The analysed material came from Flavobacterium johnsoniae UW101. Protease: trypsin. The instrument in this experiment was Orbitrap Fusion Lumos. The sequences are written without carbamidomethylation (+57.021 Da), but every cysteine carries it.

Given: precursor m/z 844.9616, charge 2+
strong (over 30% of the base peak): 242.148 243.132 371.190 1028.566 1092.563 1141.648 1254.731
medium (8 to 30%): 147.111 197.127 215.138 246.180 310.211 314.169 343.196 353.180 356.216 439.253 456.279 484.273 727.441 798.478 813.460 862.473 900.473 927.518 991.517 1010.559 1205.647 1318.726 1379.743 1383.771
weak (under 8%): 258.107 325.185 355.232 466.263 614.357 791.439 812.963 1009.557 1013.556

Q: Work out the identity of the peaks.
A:
y1 147.111
y2 246.180
y6 791.439
y7 862.473
y8 991.517
y9 1092.563
y10 1205.647
y11 1318.726
b3 242.148
b4 371.190
b5 484.273
y5-CH4SO 614.357
y6-CH4SO 727.441
y7-CH4SO 798.478
y8-CH4SO 927.518
y9-CH4SO 1028.566
y10-CH4SO 1141.648
y11-CH4SO 1254.731
y12-CH4SO 1383.771
b4-H2O 353.180
b5-H2O 466.263
b13-CH4SO 1379.743
a4 343.196
a5 456.279
precursor-CH4SO++ 812.963
int. ALE 314.169
int. LEL 356.216
precursor-CH4SO++ iso1 813.460

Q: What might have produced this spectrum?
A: GALELITEALRM[+15.9949]EVK (very strong, 99%)